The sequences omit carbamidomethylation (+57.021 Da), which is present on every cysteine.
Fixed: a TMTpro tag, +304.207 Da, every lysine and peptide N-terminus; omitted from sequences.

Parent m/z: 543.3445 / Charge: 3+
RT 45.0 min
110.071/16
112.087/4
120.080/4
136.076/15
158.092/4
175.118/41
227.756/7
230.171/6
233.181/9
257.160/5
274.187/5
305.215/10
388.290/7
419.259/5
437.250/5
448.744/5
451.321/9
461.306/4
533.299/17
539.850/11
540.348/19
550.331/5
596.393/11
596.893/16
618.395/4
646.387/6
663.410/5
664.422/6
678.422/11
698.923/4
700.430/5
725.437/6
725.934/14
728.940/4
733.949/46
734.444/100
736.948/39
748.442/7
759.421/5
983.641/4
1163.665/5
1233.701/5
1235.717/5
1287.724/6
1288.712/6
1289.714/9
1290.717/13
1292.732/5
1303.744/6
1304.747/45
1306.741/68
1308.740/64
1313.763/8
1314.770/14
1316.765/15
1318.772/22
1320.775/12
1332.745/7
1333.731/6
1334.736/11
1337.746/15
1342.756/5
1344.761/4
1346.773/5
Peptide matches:
1. NNIKLYVR (0.99)
Modifications: only the fixed ones
Error: +3.1 ppm
Share of listed intensity explained: 17%
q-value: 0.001
Peak assignments:
* 112.087 = R-NH3 immonium
* 136.076 = Y immonium
* 158.092 = y1-NH3
* 175.118 = y1
* 257.160 = y2-NH3
* 274.187 = y2
* 305.215 = intact tag
* 419.259 = b1
* 437.250 = y3
* 533.299 = b2
* 539.850 = b4++
* 550.331 = y4
* 596.393 = b5++
* 618.395 = a3
* 646.387 = b3

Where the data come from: Organism of origin: Homo sapiens. Experimental condition: material: cells. The proteins underwent trypsin digestion. Fragmentation mode: HCD.